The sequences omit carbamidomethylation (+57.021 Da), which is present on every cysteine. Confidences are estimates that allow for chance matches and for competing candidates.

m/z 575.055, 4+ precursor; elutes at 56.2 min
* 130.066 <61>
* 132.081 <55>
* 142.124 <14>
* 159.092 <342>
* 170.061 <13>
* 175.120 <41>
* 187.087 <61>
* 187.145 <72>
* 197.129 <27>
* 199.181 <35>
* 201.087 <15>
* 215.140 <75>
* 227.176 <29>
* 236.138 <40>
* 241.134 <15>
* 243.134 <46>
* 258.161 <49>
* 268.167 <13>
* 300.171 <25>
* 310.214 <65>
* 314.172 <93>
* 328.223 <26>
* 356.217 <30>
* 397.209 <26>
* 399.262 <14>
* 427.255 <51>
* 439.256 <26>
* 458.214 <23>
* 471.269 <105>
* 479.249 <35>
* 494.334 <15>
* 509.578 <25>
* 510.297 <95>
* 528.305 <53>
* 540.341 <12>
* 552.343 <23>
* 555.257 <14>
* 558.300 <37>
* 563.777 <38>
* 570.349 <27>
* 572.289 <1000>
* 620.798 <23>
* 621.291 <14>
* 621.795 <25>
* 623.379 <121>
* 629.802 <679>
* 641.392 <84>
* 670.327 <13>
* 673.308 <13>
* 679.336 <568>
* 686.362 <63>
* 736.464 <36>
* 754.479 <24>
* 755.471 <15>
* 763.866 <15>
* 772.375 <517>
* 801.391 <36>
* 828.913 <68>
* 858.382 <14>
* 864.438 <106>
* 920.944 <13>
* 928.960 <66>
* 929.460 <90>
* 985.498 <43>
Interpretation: LTILEALWVDWRDQSPQAR - 99%
Mods: none | Molecular formula: C104H161N29O30 | Theoretical neutral mass: 2296.1964 Da | Intensity explained: 88% | Bond coverage: 15 of 18 | Source protein: Ligand-gated cation channel ZACN (ZACN, Q401N2) | Location: 120-138 | Organism: Homo sapiens
Annotated peaks: imm. W at 159.092, y1 at 175.120, a2 at 187.145, b2-18 at 197.129, internal-IL-28 at 199.181, internal-EA at 201.087, b2 at 215.140, internal-IL at 227.176, y4^2+ at 236.138, internal-LE at 243.134, internal-LW at 300.171, b3-18 at 310.214, internal-LEA at 314.172, b3 at 328.223, internal-ILE at 356.217, internal-ILEA at 427.255, internal-DWR at 458.214, y4 at 471.269, y8^2+ at 479.249, b5-18 at 552.343, y5 at 558.300, y9-17^2+ at 563.777, b5 at 570.349, y9^2+ at 572.289, y10-18^2+ at 620.798, y10-17^2+ at 621.291, b6-18 at 623.379, y10^2+ at 629.802, b6 at 641.392, y11-18^2+ at 670.327, y11^2+ at 679.336, y6 at 686.362, b7-18 at 736.464, b7 at 754.479, y12-17^2+ at 763.866, y12^2+ at 772.375, y7 at 801.391, y13^2+ at 828.913, y14^2+ at 864.438, y15^2+ at 928.960, y15^2+ M+1 at 929.460, y16^2+ at 985.498

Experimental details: Derived from Homo sapiens. Protein cleavage by trypsin. Fragmented by HCD.